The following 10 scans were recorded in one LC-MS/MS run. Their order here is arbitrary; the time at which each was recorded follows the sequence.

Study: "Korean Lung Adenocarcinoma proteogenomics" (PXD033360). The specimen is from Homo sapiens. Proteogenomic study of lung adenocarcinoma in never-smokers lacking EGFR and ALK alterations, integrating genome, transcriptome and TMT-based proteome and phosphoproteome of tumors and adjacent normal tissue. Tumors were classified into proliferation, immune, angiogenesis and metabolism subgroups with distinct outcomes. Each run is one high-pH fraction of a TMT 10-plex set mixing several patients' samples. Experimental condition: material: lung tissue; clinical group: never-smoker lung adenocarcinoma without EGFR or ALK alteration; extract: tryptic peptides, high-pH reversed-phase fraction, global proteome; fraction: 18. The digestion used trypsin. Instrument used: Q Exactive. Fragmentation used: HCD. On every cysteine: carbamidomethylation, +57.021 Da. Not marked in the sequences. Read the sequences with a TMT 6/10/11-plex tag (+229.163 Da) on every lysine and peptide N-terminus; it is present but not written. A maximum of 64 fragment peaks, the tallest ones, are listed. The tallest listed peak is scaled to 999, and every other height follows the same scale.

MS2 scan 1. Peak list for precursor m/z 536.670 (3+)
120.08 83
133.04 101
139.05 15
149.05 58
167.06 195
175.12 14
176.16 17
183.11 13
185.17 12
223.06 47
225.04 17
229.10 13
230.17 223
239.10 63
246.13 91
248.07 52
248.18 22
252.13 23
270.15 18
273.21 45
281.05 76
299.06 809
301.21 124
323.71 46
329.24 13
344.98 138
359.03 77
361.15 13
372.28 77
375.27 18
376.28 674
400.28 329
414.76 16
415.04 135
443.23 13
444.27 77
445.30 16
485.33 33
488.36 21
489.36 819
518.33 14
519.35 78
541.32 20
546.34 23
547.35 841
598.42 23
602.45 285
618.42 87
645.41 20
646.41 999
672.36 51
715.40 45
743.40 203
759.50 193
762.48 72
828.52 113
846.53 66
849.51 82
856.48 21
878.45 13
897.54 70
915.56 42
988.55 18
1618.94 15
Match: AVFVLSCLLK
Reliability: 99%
Other contenders: none found
Fragment ions:
mz,ion
120.08,immonium F
133.04,immonium C(cam)
230.17,tag ion
248.07,internal SC
273.21,a1
301.21,b1
361.15,internal LSC
372.28,a2
376.28,y1
400.28,b2
489.36,y2
519.35,a3
547.35,b3
602.45,y3
618.42,a4
646.41,b4
759.50,b5
762.48,y4
828.52,b6-H2O
846.53,b6
849.51,y5
988.55,b7-H2O
Elution time: 176.9 minutes

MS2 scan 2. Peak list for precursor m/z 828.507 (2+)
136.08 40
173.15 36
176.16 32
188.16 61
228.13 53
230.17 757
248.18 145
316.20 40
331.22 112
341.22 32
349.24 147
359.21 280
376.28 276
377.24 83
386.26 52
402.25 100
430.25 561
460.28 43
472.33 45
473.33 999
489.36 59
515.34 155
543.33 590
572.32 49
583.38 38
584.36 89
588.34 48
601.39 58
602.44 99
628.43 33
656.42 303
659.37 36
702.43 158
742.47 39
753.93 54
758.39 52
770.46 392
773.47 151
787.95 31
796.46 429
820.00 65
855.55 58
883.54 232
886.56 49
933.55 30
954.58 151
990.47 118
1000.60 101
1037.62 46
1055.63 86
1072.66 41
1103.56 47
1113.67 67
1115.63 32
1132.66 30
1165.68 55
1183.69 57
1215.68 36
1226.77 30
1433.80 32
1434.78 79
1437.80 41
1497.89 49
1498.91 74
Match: EAIINLATQPK
Reliability: 99%
Other contenders: none found
Fragment ions:
mz,ion
228.13,internal IN
230.17,tag ion
331.22,a1
341.22,internal IIN
359.21,b1
376.28,y1
402.25,a2
430.25,b2
473.33,y2
515.34,a3
543.33,b3
583.38,y3-H2O
584.36,y3-NH3
601.39,y3
628.43,a4
656.42,b4
702.43,y4
770.46,b5
773.47,y5
820.00,parent-NH3 2+
855.55,a6
883.54,b6
886.56,y6
954.58,b7
1000.60,y7
1037.62,b8-H2O
1055.63,b8
1113.67,y8
1165.68,b9-H2O
1183.69,b9
1226.77,y9
Elution time: 149.9 minutes

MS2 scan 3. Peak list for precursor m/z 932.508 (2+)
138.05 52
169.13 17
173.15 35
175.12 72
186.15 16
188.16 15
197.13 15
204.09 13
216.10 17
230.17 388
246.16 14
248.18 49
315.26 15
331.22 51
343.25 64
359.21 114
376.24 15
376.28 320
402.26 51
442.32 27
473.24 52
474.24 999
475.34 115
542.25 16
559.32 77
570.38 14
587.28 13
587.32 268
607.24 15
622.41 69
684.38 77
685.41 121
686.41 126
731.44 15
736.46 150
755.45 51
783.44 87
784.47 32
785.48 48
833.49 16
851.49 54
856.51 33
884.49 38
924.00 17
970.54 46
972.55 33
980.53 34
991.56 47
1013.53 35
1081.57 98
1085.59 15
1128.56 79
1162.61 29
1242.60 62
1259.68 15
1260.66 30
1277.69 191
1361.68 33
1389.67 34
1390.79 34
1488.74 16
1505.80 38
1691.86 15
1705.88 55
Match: EDLPVTEDNFVK
Reliability: 99%
Other contenders: none found
Fragment ions:
mz,ion
169.13,internal PV-CO
197.13,internal PV
230.17,tag ion
331.22,a1
359.21,b1
376.28,y1
474.24,b2
475.34,y2
542.25,internal PVTED
559.32,a3
587.32,b3
622.41,y3
684.38,b4
736.46,y4
755.45,a5
783.44,b5
851.49,y5
884.49,b6
924.00,parent-NH3 2+
980.53,y6
1013.53,b7
1081.57,y7
1128.56,b8
1242.60,b9
1259.68,y9-H2O
1260.66,y9-NH3
1277.69,y9
1361.68,a10
1389.67,b10
1390.79,y10
1488.74,b11
1505.80,y11
Elution time: 150.7 minutes

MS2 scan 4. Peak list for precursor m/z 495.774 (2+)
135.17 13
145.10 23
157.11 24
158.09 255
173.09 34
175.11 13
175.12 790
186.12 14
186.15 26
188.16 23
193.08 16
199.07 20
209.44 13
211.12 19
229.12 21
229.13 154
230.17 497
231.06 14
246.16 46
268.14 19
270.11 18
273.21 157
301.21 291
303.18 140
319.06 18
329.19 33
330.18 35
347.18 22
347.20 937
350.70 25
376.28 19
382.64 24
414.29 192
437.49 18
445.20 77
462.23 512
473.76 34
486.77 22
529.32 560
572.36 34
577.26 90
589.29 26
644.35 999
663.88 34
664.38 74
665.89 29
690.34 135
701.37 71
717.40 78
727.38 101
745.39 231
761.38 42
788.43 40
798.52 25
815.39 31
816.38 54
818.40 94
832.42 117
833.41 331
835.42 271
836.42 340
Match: ALDDTAR
Reliability: 99%
Other contenders: none found
Fragment ions:
mz,ion
145.10,internal TA-CO
157.11,y1-H2O
158.09,y1-NH3
173.09,internal TA
175.12,y1
229.12,internal LD
229.13,y2-NH3
230.17,tag ion
231.06,internal DD
246.16,y2
273.21,a1
301.21,b1
329.19,y3-H2O
330.18,y3-NH3
347.20,y3
414.29,b2
445.20,y4-NH3
462.23,y4
486.77,parent-H2O 2+
529.32,b3
577.26,y5
644.35,b4
690.34,y6
717.40,a5
727.38,b5-H2O
745.39,b5
Elution time: 89.0 minutes

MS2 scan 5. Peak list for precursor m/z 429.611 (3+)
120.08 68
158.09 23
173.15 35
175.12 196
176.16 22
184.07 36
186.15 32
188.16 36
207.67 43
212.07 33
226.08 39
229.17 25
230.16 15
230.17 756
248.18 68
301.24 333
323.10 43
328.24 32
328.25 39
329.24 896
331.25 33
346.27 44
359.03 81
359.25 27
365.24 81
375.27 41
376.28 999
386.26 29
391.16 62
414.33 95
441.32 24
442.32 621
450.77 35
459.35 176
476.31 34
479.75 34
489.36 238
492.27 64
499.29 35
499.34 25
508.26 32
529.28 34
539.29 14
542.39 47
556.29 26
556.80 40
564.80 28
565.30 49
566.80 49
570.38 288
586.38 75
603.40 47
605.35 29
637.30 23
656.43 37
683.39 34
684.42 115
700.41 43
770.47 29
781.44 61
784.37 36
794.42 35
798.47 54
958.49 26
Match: VIQNNLK
Reliability: 99%
Other contenders: none found
Fragment ions:
mz,ion
230.17,tag ion
301.24,a1
329.24,b1
359.25,y1-NH3
376.28,y1
414.33,a2
442.32,b2
489.36,y2
542.39,a3
570.38,b3
586.38,y3-NH3
603.40,y3
656.43,a4
684.42,b4
700.41,y4-NH3
770.47,a5
781.44,b5-NH3
798.47,b5
Elution time: 118.5 minutes

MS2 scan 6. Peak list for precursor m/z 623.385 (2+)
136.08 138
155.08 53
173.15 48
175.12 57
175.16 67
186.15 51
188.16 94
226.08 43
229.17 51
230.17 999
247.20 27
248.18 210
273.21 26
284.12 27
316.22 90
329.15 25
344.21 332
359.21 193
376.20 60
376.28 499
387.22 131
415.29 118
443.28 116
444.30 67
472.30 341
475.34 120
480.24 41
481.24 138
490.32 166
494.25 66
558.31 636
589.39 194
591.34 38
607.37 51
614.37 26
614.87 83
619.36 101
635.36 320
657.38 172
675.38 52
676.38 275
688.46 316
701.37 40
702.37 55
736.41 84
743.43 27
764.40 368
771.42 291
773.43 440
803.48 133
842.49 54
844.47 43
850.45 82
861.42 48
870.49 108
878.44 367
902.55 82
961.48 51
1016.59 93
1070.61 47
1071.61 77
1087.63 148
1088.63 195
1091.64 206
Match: NVDVNVK
Reliability: 99%
Other contenders: none found
Fragment ions:
mz,ion
230.17,tag ion
316.22,a1
329.15,internal DVN
344.21,b1
376.28,y1
415.29,a2
443.28,b2
475.34,y2
558.31,b3
589.39,y3
614.37,parent-H2O 2+
614.87,parent-NH3 2+
657.38,b4
688.46,y4
743.43,a5
771.42,b5
803.48,y5
842.49,a6
870.49,b6
902.55,y6
Elution time: 114.8 minutes

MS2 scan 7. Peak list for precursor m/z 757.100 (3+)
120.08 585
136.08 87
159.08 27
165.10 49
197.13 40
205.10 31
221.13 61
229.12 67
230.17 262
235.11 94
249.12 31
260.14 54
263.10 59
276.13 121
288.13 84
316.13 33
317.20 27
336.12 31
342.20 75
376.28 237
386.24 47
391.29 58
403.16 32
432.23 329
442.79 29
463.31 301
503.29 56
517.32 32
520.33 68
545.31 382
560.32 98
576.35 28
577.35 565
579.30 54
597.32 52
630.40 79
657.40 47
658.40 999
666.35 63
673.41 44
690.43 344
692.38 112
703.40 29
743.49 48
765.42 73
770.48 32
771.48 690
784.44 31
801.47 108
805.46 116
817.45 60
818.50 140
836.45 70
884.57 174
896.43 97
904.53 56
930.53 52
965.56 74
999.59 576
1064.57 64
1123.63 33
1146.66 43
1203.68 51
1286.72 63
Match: SDLLILDFGTFQLNSK
Reliability: 99%
Other contenders: none found
Fragment ions:
mz,ion
120.08,immonium F
159.08,internal GT
205.10,internal FG
221.13,internal TF-CO
229.12,internal DL
230.17,tag ion
235.11,internal DF-CO
249.12,internal TF
263.10,internal DF
276.13,internal FQ
317.20,b1
342.20,internal DLL
376.28,y1
432.23,b2
463.31,y2
517.32,a3
545.31,b3
560.32,y3-NH3
577.35,y3
630.40,a4
658.40,b4
673.41,y4-NH3
690.43,y4
743.49,a5
771.48,b5
801.47,y5-NH3
818.50,y5
884.57,b6
965.56,y6
999.59,b7
1123.63,y8
1146.66,b8
1203.68,b9
1286.72,b10-H2O
Elution time: 180.5 minutes

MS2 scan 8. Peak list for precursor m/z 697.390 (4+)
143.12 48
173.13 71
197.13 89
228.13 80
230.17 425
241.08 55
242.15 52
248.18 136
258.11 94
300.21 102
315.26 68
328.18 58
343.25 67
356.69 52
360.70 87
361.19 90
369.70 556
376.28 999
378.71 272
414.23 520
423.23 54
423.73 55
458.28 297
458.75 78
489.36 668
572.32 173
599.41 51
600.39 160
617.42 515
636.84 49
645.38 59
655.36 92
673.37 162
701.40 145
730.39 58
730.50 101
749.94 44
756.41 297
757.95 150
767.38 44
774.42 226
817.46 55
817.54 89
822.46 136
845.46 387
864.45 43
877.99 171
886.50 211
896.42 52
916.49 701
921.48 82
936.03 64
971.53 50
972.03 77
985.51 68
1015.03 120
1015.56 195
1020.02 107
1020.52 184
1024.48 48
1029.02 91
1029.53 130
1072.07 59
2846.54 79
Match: LDNTTAAVQELGRENQSLQIK
Reliability: 99%
Other contenders: none found
Fragment ions:
mz,ion
228.13,internal VQ
230.17,tag ion
242.15,internal LQ
258.11,internal QE
315.26,a1
343.25,b1
376.28,y1
458.28,b2
489.36,y2
572.32,b3
599.41,y3-H2O
600.39,y3-NH3
617.42,y3
645.38,a4
655.36,b4-H2O
673.37,b4
701.40,y10 2+
730.50,y4
756.41,b5-H2O
757.95,y11 2+
774.42,b5
817.46,a6
817.54,y5
822.46,y12 2+
845.46,b6
864.45,b14 2+
877.99,y13-NH3 2+
886.50,y13 2+
916.49,b7
921.48,b15 2+
936.03,y14 2+
985.51,b16 2+
1015.56,b8
1020.02,b17-H2O 2+
1020.52,b17-NH3 2+
1029.02,b17 2+
1029.53,b17 2+ iso1
Elution time: 152.6 minutes

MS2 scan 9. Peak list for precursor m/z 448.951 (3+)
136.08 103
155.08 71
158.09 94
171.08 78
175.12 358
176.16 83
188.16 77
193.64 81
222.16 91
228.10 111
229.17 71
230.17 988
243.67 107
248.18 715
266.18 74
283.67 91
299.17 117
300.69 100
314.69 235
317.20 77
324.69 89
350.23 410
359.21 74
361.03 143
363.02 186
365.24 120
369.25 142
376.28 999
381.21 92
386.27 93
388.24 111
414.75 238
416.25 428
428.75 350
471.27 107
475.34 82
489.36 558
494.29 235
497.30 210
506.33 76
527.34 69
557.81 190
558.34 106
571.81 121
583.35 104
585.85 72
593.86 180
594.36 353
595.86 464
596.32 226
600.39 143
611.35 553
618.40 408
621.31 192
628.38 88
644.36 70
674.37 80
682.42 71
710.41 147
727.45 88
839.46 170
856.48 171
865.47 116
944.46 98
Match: RQNVELK
Reliability: 99%
Other contenders: none found
Fragment ions:
mz,ion
193.64,b1 2+
230.17,tag ion
314.69,b3 2+
376.28,y1
386.27,b1
428.75,b5 2+
489.36,y2
497.30,b2-NH3
600.39,y3-H2O
611.35,b3-NH3
618.40,y3
628.38,b3
710.41,b4-NH3
727.45,b4
839.46,b5-NH3
856.48,b5
Elution time: 91.0 minutes

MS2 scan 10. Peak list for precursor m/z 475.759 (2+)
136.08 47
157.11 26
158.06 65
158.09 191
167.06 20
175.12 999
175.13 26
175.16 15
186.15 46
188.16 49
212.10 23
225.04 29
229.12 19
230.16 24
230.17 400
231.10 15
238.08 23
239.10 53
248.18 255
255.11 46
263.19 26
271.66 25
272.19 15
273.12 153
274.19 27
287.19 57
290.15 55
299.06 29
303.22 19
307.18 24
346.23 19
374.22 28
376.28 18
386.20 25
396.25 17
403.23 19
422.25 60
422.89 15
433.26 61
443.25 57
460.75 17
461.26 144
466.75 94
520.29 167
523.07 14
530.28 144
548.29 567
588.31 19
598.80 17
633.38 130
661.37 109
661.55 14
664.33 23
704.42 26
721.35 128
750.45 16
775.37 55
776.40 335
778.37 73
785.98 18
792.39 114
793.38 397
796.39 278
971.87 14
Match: GSSSLDR
Reliability: 99%
Other contenders: none found
Fragment ions:
mz,ion
157.11,y1-H2O
158.09,y1-NH3
175.12,y1
229.12,internal LD
230.17,tag ion
273.12,y2-NH3
287.19,b1
290.15,y2
346.23,a2
374.22,b2
386.20,y3-NH3
403.23,y3
433.26,a3
443.25,b3-H2O
461.26,b3
466.75,parent-H2O 2+
520.29,a4
530.28,b4-H2O
548.29,b4
633.38,a5
661.37,b5
664.33,y6
776.40,b6
Elution time: 72.1 minutes